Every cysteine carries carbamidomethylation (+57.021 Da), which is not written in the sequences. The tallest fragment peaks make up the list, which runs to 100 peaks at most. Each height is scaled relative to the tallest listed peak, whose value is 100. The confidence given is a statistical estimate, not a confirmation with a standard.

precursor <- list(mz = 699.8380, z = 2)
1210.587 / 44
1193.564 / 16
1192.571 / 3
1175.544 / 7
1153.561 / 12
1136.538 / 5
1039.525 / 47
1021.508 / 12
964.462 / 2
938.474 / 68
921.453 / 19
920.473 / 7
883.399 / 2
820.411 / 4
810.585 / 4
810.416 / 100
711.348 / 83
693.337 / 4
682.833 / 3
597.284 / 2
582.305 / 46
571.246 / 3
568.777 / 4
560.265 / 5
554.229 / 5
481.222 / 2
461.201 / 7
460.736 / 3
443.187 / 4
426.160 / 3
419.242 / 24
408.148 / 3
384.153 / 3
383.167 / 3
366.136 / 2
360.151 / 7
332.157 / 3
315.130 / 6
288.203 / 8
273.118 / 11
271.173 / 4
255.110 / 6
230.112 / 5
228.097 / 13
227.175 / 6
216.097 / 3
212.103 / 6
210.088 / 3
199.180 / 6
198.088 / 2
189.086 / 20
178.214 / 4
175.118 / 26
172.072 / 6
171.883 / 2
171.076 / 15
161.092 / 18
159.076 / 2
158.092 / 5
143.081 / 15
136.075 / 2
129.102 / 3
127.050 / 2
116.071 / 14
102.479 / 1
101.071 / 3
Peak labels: 175.118 [y(1)], 288.203 [y(2)], 419.242 [y(3)], 582.305 [y(4)], 711.348 [y(5)], 810.416 [y(6)], 938.474 [y(7)], 1039.525 [y(8)], 1153.561 [y(9)], 1210.587 [y(10)], 189.086 [b(2)], 360.151 [b(4)], 461.201 [b(5)], 158.092 [y(1)-NH3], 271.173 [y(2)-NH3], 693.337 [y(5)-H2O], 921.453 [y(7)-NH3], 460.736 [y(7)-H2O^2+], 1021.508 [y(8)-H2O], 1136.538 [y(9)-NH3], 568.777 [y(9)-NH3^2+], 1192.571 [y(10)-H2O], 1193.564 [y(10)-NH3], 597.284 [y(10)-NH3^2+], 171.076 [b(2)-H2O], 228.097 [b(3)-H2O], 443.187 [b(5)-H2O], 571.246 [b(6)-H2O], 161.092 [a(2)], 332.157 [a(4)], 159.076 [TG internal], 172.072 [GN internal], 198.088 [NT-H2O internal], 212.103 [TQ-H2O internal], 216.097 [NT internal], 230.112 [TQ internal], 255.110 [TGN-H2O internal], 273.118 [TGN internal], 101.071 [imm(Q)], 136.075 [imm(Y)]
Candidate: STGNTQVEYMIR (99%)
Modifications: none; Formula: C58H95N17O21S; Precursor mass error: +0.4 ppm; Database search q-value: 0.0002; Observed mass: 1397.661 Da; Stretches of unproven order: S1-T2

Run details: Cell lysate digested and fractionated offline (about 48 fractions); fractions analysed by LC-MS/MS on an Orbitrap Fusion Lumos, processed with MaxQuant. Cleavage enzyme: trypsin. Instrument: Orbitrap Fusion Lumos.